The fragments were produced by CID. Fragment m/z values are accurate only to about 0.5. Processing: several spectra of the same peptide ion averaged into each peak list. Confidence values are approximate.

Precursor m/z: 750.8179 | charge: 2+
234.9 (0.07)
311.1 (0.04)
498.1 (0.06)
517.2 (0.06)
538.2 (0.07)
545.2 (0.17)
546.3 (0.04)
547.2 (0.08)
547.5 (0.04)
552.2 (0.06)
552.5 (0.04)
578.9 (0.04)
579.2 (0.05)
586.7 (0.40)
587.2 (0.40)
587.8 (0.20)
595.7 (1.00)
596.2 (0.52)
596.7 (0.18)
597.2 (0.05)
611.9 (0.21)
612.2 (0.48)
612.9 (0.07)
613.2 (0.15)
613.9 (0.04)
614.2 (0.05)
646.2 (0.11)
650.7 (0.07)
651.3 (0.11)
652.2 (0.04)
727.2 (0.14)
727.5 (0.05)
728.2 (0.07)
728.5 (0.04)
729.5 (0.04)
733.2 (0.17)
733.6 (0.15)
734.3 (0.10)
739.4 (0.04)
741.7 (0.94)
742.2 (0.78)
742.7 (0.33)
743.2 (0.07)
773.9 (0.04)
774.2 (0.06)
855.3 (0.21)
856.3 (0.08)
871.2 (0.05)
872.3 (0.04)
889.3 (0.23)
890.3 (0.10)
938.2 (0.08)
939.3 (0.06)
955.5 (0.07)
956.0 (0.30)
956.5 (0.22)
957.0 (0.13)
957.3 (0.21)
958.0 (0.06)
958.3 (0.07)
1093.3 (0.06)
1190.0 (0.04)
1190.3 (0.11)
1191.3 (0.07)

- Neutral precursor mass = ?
  M = (m/z − 1.00728) × 2 = 1499.621 Da.

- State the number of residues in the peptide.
  The peptide has 12 residues.

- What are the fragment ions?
  498.1 = y3, 612.2 = y4, 727.2 = y5, 855.3 = y6, 956.5 = y7, 1093.3 = y8, 547.2 = y8++, 1190.3 = y9, 595.7 = y9++, 311.1 = b3, 545.2 = b5, 646.2 = b6, 774.2 = b7, 889.3 = b8, 586.7 = y9-H2O++, 871.2 = b8-H2O, 517.2 = a5, 741.7 = prec-H2O++, 546.3 = b5 isotope, 856.3 = y6 isotope, 890.3 = b8 isotope, 1191.3 = y9 isotope

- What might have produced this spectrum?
  Q[-17.0265]AQPHTQDNC[+57.0215]YR - 99%

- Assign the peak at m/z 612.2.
  m/z 612.2, ion y4, the last 4 residues (NCYR), charge 1+.